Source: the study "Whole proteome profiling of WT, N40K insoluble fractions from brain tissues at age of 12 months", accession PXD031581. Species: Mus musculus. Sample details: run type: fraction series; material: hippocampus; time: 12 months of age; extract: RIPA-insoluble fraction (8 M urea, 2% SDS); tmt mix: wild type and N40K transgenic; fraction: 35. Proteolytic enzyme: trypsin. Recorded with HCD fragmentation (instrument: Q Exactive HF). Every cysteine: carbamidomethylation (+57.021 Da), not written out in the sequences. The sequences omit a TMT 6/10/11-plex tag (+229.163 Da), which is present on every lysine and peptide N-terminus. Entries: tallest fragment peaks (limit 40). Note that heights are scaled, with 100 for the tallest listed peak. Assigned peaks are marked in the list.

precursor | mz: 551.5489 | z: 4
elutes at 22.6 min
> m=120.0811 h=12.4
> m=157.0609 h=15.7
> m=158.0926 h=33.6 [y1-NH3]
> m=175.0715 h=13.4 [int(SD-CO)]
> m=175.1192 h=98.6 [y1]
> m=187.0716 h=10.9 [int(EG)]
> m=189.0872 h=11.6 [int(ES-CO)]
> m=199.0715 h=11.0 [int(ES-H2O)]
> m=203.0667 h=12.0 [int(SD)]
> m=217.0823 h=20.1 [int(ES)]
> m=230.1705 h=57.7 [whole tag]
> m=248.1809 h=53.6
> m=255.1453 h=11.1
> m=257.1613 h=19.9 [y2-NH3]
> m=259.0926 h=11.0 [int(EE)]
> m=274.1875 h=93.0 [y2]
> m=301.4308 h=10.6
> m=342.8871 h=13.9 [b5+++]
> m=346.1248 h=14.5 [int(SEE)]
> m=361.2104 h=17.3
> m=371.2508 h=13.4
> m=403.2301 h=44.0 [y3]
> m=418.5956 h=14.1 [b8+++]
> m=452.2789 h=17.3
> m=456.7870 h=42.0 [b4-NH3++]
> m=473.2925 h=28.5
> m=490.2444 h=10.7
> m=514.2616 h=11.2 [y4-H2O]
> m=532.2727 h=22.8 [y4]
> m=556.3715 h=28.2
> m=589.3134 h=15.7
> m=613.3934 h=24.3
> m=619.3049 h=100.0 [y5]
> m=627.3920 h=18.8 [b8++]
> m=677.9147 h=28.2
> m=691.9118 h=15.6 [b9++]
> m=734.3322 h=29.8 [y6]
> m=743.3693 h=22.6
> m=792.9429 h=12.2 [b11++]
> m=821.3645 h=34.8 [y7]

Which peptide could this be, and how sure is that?
KREGPIGGESDSEEVR
Assignment confidence: 99%

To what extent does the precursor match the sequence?
theoretical_mz=551.5484; error=+0.9 ppm.

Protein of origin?
Microtubule cross-linking factor 3 (Mtcl3, Q6NZL0), residues 770 to 785.

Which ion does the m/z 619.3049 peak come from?
m/z 619.3049 is due to y5, that is, the last 5 residues (SEEVR), charge 1+.

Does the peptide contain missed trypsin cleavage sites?
The chain stayed uncut after K1 and R2, which makes 2.